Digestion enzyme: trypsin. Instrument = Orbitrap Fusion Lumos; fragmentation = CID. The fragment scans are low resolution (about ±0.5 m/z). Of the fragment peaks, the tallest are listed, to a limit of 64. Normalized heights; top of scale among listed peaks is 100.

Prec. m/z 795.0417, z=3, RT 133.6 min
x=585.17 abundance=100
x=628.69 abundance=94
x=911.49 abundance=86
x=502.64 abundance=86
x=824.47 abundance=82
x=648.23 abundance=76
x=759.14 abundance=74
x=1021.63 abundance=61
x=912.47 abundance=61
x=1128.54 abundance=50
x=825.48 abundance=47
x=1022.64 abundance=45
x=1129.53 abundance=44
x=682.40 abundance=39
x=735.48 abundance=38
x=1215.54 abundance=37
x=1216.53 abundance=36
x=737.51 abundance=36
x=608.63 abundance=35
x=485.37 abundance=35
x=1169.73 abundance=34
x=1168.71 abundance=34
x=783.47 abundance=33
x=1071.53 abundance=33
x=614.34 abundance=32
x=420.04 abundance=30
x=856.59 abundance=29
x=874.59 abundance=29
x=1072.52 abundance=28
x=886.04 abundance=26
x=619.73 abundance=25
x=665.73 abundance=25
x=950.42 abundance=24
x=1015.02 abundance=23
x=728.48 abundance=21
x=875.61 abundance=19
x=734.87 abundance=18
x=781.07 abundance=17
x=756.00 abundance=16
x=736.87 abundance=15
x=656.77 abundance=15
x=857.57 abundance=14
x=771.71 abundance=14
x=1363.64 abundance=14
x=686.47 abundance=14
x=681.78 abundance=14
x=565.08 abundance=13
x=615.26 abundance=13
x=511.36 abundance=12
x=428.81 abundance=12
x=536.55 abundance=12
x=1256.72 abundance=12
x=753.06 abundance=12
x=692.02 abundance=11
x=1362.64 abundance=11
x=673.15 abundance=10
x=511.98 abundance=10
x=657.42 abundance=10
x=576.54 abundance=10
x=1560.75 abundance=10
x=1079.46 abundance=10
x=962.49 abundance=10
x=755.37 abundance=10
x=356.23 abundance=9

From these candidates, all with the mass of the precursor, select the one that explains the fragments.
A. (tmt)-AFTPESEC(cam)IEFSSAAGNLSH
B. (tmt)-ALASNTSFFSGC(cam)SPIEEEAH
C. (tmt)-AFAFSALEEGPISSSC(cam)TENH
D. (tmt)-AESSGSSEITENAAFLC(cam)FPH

Candidate B: (tmt)-ALASNTSFFSGC(cam)SPIEEEAH. b and y ion matches: 2 for A, 18 for B, 2 for C and 2 for D.

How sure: very high, 99%
Identified fragments:
- y3, 356.23
- y5, 614.34
- y7, 824.47
- y8, 911.49
- y9, 1071.53
- y9 2+, 536.55
- y10, 1128.54
- y10 2+, 565.08
- y11, 1215.54
- y11 2+, 608.63
- y12, 1362.64
- y12 2+, 681.78
- y13 2+, 755.37
- b5, 686.47
- b7, 874.59
- b8, 1021.63
- b8 2+, 511.36
- b9, 1168.71
- b10 2+, 628.69
- b11 2+, 656.77
- b12 2+, 736.87
- b18 2+, 1079.46
- b7-H2O, 856.59
- b13-H2O 2+, 771.71
- b3 or y4, 485.37
- y5 isotope, 615.26
- y7 isotope, 825.48
- b7 isotope, 875.61
- y8 isotope, 912.47
- b8 isotope, 1022.64
- y9 isotope, 1072.52
- y10 isotope, 1129.53